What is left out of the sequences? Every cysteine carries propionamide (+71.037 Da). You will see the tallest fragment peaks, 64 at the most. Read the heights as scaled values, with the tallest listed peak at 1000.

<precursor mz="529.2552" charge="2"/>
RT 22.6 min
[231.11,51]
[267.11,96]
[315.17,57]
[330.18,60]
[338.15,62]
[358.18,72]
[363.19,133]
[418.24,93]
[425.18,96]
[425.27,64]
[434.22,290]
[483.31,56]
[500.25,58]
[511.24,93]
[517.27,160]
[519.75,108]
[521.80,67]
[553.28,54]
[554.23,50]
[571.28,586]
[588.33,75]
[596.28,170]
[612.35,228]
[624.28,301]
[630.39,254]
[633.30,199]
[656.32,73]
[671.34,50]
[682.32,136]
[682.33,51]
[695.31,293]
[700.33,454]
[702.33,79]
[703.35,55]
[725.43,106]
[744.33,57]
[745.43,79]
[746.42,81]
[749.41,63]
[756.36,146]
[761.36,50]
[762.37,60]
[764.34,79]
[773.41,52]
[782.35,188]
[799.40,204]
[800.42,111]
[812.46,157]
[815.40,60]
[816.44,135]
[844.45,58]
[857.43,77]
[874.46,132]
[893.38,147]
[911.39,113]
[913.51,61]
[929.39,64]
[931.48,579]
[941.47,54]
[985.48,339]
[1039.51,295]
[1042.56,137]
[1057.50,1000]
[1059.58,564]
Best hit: [-17.0265]-QFVEHASEK
Reliability: 99%
Mods: cyclisation to pyroglutamate on the N-terminus
Chemical formula: C47H68N12O16
Theoretical neutral mass: 1056.4876 Da
Precursor error: +7.8 ppm
Explained intensity: 45%
Bonds covered: 7 of 8
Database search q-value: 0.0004
Order taken from the database: Q1-F2
Labelled peaks: a2 = 231.11, a3 = 330.18, int. EHA = 338.15, b3 = 358.18, y3 = 363.19, int. EHAS = 425.18, y4 = 434.22, y5-18 = 553.28, y5 = 571.28, a5 = 596.28, b5 = 624.28, y6-18 = 682.32, b6 = 695.31, y6 = 700.33, b7-18 = 764.34, b7 = 782.35, y7 = 799.40, b8-18 = 893.38, b8 = 911.39, precursor = 1057.50

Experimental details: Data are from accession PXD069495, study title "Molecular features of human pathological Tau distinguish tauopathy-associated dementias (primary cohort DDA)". In terms of species, the sample is from Homo sapiens. Experimental condition: material: cerebral cortex; clinical group: chronic traumatic encephalopathy; extract: sarkosyl-insoluble fraction. The protease here was trypsin. For these measurements the instrument was timsTOF Pro.